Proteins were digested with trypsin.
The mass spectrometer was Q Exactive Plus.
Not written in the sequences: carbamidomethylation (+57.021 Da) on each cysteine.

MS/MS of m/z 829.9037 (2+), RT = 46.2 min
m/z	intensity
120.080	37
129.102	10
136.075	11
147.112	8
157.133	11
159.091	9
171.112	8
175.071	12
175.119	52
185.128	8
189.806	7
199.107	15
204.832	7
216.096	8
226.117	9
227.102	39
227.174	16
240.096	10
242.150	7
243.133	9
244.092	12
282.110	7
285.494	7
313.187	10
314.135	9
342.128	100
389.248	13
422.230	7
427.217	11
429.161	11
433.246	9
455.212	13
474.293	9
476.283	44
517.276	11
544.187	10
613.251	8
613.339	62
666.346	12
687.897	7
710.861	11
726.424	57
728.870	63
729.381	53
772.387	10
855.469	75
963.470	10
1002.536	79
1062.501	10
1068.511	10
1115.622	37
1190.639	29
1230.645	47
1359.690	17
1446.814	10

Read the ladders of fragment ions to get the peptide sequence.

Precursor (2+) at m/z 829.9037: neutral mass 1657.793 Da.

We read the y series from the C-terminus, starting from water plus a proton (19.018):
y1 175.119: +156.101 = R
y3 389.248: +214.129 = a gap (could be L/I + T, in either order)
y4 476.283: +87.035 = S
y5 613.339: +137.056 = H
y6 726.424: +113.085 = L/I
y7 855.469: +129.045 = E
y8 1002.536: +147.067 = F
y9 1115.622: +113.086 = L/I
y10 1230.645: +115.023 = D
y11 1359.690: +129.045 = E
Remaining mass between the last y ion and MH+: 299.11 = a gap (residues unknown)

b series | from N-terminus | start H+ (1.007):
b? 429.161: +428.154 = a gap (residues unknown)
b? 544.187: +115.026 = D

From these steps alone: <gap 299.11>EDLFELHS<gap 214.129>R. I and L are not distinguished.

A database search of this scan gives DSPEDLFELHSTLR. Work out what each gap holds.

Gap 299.11 -> DSP (299.112)
Gap 214.129 -> TL (214.132)
The whole peptide comes to 1657.795 Da, against 1657.793 measured.

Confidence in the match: 99%
Peak labels: 342.128 is internal PED, 1002.536 is y(8), 855.469 is y(7), 728.870 is y(12)²⁺, 613.339 is y(5), 726.424 is y(6), 175.119 is y(1), 1230.645 is y(10), 476.283 is y(4), 227.102 is internal PE, 1115.622 is y(9), 120.080 is immonium F, 1359.690 is y(11), 199.107 is internal PE-CO, 455.212 is internal PEDL, 389.248 is y(3), 175.071 is a(2), 429.161 is b(4), 772.387 is y(13)²⁺, 544.187 is b(5), 314.135 is internal SPE, 243.133 is internal EL, 282.110 is b(3)-H2O